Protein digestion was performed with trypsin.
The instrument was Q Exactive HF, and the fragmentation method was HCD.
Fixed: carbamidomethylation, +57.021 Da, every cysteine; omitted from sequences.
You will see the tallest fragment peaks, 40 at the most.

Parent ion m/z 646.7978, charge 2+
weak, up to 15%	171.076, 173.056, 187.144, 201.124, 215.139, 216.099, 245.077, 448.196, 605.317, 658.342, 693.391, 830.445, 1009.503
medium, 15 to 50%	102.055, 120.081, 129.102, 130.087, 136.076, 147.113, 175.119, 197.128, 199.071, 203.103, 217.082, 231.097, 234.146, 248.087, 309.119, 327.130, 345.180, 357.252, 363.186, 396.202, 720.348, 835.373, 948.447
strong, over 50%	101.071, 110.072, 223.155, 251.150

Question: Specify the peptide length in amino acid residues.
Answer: Peptide length = 11 residues.

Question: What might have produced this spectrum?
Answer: ESQLDDLEESK [99%]

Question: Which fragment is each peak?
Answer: imm Q at 101.071, y1 at 147.113, y1-H2O at 129.102, y7 at 835.373, b3-H2O at 327.130, y8 at 948.447, y2 at 234.146, y1-NH3 at 130.087, a1 at 102.055, b2 at 217.082, b2-H2O at 199.071, y3 at 363.186, y3-H2O at 345.180, y6 at 720.348, y5 at 605.317

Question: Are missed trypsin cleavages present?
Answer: No missed sites.

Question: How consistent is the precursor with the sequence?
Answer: Theory gives m/z 646.7963; the error is then +2.4 ppm.